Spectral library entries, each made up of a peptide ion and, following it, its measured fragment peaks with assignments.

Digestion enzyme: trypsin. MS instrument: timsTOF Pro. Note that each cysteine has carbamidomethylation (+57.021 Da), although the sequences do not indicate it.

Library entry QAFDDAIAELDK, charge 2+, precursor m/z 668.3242
217.099 98;
243.101 97;
272.157 107;
284.173 73;
296.186 131;
340.154 83;
374.152 93;
375.236 208;
376.224 94;
378.130 74 (FDD internal);
386.154 93;
387.186 92;
397.177 76;
429.195 76;
445.175 78 (b4-NH3);
449.167 87 (AFDD internal);
453.266 70;
453.691 101;
470.263 73;
486.217 105;
493.224 90;
504.267 243 (y4);
520.203 86;
551.242 80;
559.208 582 (b5-H2O);
562.245 157;
575.305 257 (y5);
576.301 703;
605.332 80;
628.287 97;
630.253 161 (b6-H2O);
630.316 96;
631.235 245 (b6-NH3);
633.241 77;
634.292 123;
636.244 67;
637.377 79;
640.274 92;
641.801 107;
645.363 106;
688.387 322 (y6);
698.375 105;
715.364 68;
743.342 69 (b7-H2O);
744.369 68;
759.422 467 (y7);
797.389 82;
814.366 199 (b8-H2O);
871.462 79;
874.453 385 (y8);
897.448 121;
912.441 67;
926.455 73;
943.411 190 (b9-H2O);
947.446 68;
989.483 713 (y9);
989.514 118;
991.439 69;
1082.539 82;
1136.536 212 (y10);
1137.519 75;
1139.554 67;
1207.619 105;
1317.630 999
Estimated confidence: 99%